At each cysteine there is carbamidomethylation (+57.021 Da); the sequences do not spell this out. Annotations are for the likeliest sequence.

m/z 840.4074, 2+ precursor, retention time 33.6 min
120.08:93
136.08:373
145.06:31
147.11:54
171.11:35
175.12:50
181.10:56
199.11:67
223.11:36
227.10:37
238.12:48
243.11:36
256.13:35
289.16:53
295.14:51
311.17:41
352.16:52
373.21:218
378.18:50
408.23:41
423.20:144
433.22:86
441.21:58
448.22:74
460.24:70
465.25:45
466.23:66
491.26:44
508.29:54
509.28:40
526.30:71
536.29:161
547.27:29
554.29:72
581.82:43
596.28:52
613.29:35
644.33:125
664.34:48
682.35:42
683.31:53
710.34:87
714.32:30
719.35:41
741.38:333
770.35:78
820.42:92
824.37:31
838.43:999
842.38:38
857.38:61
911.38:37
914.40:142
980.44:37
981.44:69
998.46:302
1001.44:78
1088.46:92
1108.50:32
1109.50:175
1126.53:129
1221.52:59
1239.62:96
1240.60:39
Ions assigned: 147.11 [y1 +K] | 373.21 [y3 +PE] | 460.24 [y4 +S] | 547.27 [y5 +S] | 644.33 [y6 +P] | 741.38 [y7 +P] | 838.43 [y8 +P] | 998.46 [y9 +C] | 1126.53 [y10 +Q] | 1239.62 [y11 +L] | 719.35 [y13^2+ +PT] | 243.11 [b4] | 441.21 [b6 +PT] | 554.29 [b7 +L] | 682.35 [b8 +Q] | 842.38 [b9 +C] | 820.42 [y8-18] | 980.44 [y9-18] | 981.44 [y9-17] | 1108.50 [y10-18] | 1109.50 [y10-17] | 710.34 [y13-18^2+] | 423.20 [b6-18] | 536.29 [b7-18] | 664.34 [b8-18] | 824.37 [b9-18] | 526.30 [a7] | 171.11 [internal PT-28] | 181.10 [internal PT-18] | 199.11 [internal PT] | 227.10 [internal PE] | 238.12 [internal GPT-18] | 256.13 [internal GPT] | 466.23 [internal PPPSS]
Potential peptides:
1) AGGGPTLQCPPPSSPEK, probability 99%
Modified residues: only the fixed ones
Formula: C71H114N20O25S
Precursor mass error: +1.1 ppm
Explained intensity: 66%
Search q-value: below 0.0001
Neutral mass: 1678.800 Da
Residues whose order the peaks leave open: A1-G4, P5-T6, P15-E16

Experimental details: Peptides were generated by digestion with trypsin. Instrument used: Q Exactive.